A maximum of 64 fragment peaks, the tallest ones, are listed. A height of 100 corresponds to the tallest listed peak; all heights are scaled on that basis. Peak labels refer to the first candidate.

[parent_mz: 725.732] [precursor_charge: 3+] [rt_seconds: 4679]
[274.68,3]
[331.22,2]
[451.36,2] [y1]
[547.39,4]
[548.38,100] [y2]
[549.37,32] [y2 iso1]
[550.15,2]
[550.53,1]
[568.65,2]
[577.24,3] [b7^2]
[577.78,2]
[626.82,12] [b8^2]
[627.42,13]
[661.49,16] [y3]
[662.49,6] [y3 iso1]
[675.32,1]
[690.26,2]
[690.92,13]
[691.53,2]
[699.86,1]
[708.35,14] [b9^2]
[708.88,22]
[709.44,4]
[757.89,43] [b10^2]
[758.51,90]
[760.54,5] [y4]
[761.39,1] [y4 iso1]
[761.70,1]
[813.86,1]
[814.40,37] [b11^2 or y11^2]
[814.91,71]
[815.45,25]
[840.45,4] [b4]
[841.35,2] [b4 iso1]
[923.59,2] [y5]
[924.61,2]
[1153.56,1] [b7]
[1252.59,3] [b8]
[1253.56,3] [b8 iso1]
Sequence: (+304.21)-QDEYPTDVYVLPK(+304.21), probability 99%
Mods: a TMTpro tag on the N-terminus and a TMTpro tag on K13; Formula: C88[13C]14H157N17[15N]4O30; Calculated monoisotopic mass: 2174.1756 Da; Bonds covered: 7 of 12; Protein match: Adenosylhomocysteinase (ahcY, A0A291Q9P7); Location: 428-440; Order not fixed by the main ion series: Q1-Y4, P5-D7

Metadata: Biological source: Streptomyces formicae. Conditions of this sample: material: whole-cell biomass; medium: SFM agar; time: 5 days growth. The protease used was trypsin. Instrument: Orbitrap Eclipse; fragmentation: CID. Expect fragment mass errors of up to 0.5 m/z.